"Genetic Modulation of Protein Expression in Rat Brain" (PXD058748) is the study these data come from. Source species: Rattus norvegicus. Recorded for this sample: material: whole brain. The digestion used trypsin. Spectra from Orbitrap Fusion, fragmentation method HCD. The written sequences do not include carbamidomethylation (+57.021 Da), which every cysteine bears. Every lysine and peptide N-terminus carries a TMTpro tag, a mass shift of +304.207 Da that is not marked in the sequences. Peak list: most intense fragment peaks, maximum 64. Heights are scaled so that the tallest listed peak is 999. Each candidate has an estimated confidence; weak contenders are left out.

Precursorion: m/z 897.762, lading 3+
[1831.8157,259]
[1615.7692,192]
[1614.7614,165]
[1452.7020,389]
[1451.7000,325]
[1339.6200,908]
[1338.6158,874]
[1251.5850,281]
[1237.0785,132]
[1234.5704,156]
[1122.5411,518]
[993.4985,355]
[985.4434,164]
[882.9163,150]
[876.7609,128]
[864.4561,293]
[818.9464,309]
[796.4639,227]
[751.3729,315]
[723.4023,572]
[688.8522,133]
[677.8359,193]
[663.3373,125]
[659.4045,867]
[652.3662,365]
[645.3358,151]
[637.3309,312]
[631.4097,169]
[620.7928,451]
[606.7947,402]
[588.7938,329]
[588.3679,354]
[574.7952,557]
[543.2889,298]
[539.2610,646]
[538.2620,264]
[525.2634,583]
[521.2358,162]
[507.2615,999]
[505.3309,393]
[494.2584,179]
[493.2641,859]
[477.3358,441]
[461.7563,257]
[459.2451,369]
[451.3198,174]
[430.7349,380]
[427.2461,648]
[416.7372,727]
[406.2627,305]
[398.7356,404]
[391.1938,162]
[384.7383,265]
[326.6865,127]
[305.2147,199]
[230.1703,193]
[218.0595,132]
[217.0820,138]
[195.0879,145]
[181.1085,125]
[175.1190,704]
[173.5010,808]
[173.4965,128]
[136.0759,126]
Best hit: TVM[Oxidation]AHGCYLSEEELNVFSER
ID confidence: very high
Chemical formula: C109[13C]7H180N28[15N]2O39S2
Calculated mass: 2690.2641 Da
Backbone bonds with an ion: 18 of 19
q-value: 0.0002
From protein: Guanine deaminase (Gda, Q9WTT6)
Taxon: Rattus norvegicus
Fragment ions: 136.0759 immonium Y; 175.1190 y1; 195.0879 internal HG; 217.0820 internal SE; 218.0595 internal GC; 305.2147 tag ion; 391.1938 y3; 406.2627 b1; 430.7349 b5++; 459.2451 b6++; 477.3358 a2; 505.3309 b2; 521.2358 y4-NH3; 538.2620 y4; 539.2610 b7++; 588.3679 b3-CH4SO; 620.7928 b8++; 637.3309 y5; 652.3662 b3; 659.4045 b4-CH4SO; 723.4023 b4; 751.3729 y6; 796.4639 b5-CH4SO; 864.4561 y7; 993.4985 y8; 1122.5411 y9; 1251.5850 y10; 1338.6158 y11; 1339.6200 y11 isotope; 1451.7000 y12; 1452.7020 y12 isotope; 1614.7614 y13; 1615.7692 y13 isotope; 1831.8157 y15